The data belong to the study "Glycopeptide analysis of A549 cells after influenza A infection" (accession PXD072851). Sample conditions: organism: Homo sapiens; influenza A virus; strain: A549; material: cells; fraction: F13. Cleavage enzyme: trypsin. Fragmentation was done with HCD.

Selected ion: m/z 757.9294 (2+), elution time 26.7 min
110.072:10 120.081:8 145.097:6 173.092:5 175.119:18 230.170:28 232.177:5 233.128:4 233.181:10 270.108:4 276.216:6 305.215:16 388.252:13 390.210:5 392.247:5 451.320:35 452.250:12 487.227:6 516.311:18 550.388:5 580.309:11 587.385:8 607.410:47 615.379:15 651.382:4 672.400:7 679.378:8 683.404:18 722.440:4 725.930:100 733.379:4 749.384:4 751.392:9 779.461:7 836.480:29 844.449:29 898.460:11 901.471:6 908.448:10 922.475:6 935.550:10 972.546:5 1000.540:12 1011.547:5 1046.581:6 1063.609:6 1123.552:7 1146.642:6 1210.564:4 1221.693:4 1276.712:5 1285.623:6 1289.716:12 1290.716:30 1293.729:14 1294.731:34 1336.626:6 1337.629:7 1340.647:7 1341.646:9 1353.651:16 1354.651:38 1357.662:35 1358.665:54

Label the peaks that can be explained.
tag ion 305.215
y(1) 451.320
b(1) 452.250
b(2)-CH4SO 516.311
y(2) 550.388
b(2) 580.309
y(3) 607.410
b(3)-CH4SO 615.379
a(3) 651.382
b(4)-CH4SO 672.400
b(3) 679.378
y(4) 722.440
parent-CH4SO++ 725.930
y(5) 779.461
y(6) 836.480
b(6)-CH4SO 844.449
b(7)-CH4SO 901.471
b(6) 908.448
y(7) 935.550
b(8)-CH4SO 1000.540
y(8)-NH3 1046.581
y(8) 1063.609

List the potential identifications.
[TMTpro]-M[Oxidation]QVGGDGVK[TMTpro]
Probability: 99%